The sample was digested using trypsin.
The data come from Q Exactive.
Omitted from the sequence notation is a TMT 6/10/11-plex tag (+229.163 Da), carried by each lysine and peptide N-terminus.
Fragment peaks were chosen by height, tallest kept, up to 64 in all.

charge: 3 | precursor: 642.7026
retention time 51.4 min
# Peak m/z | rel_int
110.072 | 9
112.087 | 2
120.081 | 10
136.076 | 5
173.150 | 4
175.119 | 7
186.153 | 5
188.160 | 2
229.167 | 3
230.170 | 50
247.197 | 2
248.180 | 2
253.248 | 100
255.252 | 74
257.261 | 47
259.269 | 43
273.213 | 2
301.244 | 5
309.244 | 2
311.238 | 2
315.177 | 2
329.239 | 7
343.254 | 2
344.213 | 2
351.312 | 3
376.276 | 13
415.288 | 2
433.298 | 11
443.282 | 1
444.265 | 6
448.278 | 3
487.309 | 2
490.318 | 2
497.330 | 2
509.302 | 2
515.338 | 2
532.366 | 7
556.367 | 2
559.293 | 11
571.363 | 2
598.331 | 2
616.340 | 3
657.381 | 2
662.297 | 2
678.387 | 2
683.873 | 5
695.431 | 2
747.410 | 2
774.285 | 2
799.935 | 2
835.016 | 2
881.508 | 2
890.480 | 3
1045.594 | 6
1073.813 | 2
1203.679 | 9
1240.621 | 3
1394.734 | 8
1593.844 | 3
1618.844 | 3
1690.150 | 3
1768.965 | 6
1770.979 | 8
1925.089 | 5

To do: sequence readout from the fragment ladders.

The precursor m/z of 642.7026 at charge 3+ translates to a neutral mass of 1925.086 Da.

y series, read from the C-terminus, beginning at water plus a proton (19.018):
y1 376.276: +357.258 = K(+229.16)
y2 433.298: +57.022 = G
y3 532.366: +99.068 = V
y4 695.431: +163.065 = Y
y5 881.508: +186.077 = W
End of the y ladder to MH+: 1044.59 = a gap, not read here

Start at 1.007 (a proton) and follow the b series from the N-terminus:
b1 329.239: +328.232 = V with the terminal +229.16
b2 444.265: +115.026 = D
b3 559.293: +115.028 = D
b5 1045.594: +486.301 = maybe E + K(+229.16); order not shown
b7 1394.734: +349.140 = maybe W + Y; order not shown
MH+ - H2O - last b ion: 513.35 = maybe K(+229.16) + R; order not shown

Sequence with mass gaps: VDD<486.301>WYVGK.

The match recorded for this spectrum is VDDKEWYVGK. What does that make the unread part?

486.301 = K(tmt)E (calculated 486.300)
Peptide mass: 1925.087 Da (calculated).

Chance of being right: 0.99
What each peak is: Imm-Y (136.076), cleaved tag (230.170), a1 (301.244), b1 (329.239), y1 (376.276), y2-H2O (415.288), y2 (433.298), b2 (444.265), y3-NH3 (515.338), y3 (532.366), b3 (559.293), b6(2+) (616.340), y4 (695.431), b8(2+) (747.410), y5 (881.508), b5 (1045.594), b7 (1394.734)